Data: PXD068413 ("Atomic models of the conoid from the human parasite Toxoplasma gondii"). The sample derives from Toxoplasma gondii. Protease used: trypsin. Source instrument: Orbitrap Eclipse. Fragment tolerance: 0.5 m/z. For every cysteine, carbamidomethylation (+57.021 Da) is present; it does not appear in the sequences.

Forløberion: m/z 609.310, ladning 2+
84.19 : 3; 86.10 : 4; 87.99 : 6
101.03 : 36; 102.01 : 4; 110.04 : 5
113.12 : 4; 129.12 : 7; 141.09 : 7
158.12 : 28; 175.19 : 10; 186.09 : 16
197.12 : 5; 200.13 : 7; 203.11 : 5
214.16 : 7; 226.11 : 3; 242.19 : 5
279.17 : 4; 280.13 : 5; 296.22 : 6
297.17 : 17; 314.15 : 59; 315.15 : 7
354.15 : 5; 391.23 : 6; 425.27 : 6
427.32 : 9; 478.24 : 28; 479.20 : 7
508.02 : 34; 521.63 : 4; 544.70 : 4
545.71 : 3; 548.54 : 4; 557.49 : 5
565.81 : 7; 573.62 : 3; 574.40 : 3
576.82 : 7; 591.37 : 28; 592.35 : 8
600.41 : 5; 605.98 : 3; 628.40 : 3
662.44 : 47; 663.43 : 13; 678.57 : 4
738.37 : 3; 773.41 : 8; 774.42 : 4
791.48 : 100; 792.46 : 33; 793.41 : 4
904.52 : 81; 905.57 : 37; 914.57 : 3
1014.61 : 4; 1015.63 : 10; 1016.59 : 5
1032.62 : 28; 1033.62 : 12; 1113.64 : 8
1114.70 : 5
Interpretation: NAQIEALSSER
Confidence: 0.99
Modified residues: none
Theoretical neutral mass: 1216.6048 Da
Share of listed intensity explained: 75%
Source protein: Uncharacterized protein (TGME49_239300, S8GG84)
Residues: 755-765
Organism: Toxoplasma gondii
Order taken from the database: N1-A2
Peaks accounted for: y1 at 175.19; y3 at 391.23; y4 at 478.24; y5 at 591.37; y6 at 662.44; y7 at 791.48; y8 at 904.52; y9 at 1032.62; b2 at 186.09; b3 at 314.15; b4 at 427.32; b9 at 914.57; y7-18 at 773.41; y9-18 at 1014.61; y9-18^2 at 508.02; b3-17 at 297.17; a2 or y1-17 at 158.12; y9-17 or a10 at 1015.63; precursor-18^2 at 600.41; immonium L/I at 86.10; y4+i at 479.20; y5+i at 592.35; y6+i at 663.43; y7+i at 792.46; y8+i at 905.57; y9+i at 1033.62